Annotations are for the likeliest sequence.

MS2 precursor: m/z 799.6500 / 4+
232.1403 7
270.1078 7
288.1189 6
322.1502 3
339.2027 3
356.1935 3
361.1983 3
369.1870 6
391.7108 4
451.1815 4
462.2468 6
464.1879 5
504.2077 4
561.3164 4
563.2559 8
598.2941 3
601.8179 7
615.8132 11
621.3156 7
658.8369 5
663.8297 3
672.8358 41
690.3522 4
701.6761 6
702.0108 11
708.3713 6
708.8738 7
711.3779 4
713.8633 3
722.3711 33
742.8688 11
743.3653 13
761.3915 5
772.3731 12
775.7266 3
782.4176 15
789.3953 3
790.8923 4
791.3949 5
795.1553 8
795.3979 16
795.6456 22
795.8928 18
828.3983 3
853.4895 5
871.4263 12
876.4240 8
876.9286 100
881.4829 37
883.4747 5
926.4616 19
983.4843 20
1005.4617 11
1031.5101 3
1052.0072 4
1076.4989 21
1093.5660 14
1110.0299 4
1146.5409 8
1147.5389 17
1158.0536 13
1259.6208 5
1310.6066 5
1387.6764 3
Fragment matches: 232.1403 is y2 +GR | 871.4263 is y8 | 621.3156 is y11^2 +RVN(+0.98) | 828.3983 is y15^2 | 876.9286 is y16^2 +P | 926.4616 is y17^2 +V | 983.4843 is y18^2 +N | 1052.0072 is y19^2 +H | 701.6761 is y19^3 | 1158.0536 is y21^2 +PD | 772.3731 is y21^3 | 369.1870 is b3 +RPD | 598.2941 is b5 +QT | 711.3779 is b6 +I | 356.1935 is b6^2 | 782.4176 is b7 +A | 391.7108 is b7^2 | 881.4829 is b8 +V | 1093.5660 is b10 +PD | 615.8132 is b11^2 +H | 672.8358 is b12^2 +N | 722.3711 is b13^2 +V | 775.7266 is b21^3 | 663.8297 is b12-H2O^2 | 713.8633 is b13-NH3^2 | 853.4895 is a8 | 795.3979 is prec-NH3^4 | 464.1879 is internal PDHN | 563.2559 is internal PDHNV | 702.0108 is y19^3+i | 795.6456 is prec-NH3^4+i | 795.8928 is prec-NH3^4+2i
Candidate: RPDQTIAVPDHNVPTTPDRVN(+0.98)GIENPEGR (prob. 0.85) or anything else (prob. 0.15)
Modified residues: deamidation on N21
Bonds covered: 13 of 28
Source protein: 3-isopropylmalate dehydratase large subunit (leuC, A1B513)
Protein's organism: Paracoccus denitrificans
Residues the ladder does not order: R1-D3, Q4-T5, P9-D10, T15-D18, R19-N21, G22-E27, G28-R29

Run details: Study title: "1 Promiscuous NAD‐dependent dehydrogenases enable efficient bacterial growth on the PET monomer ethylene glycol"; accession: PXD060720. Taxon: Paracoccus denitrificans SD1. Recorded for this sample: material: cells. Proteins were digested with trypsin. Which instrument and fragmentation? Orbitrap Exploris 480 and HCD.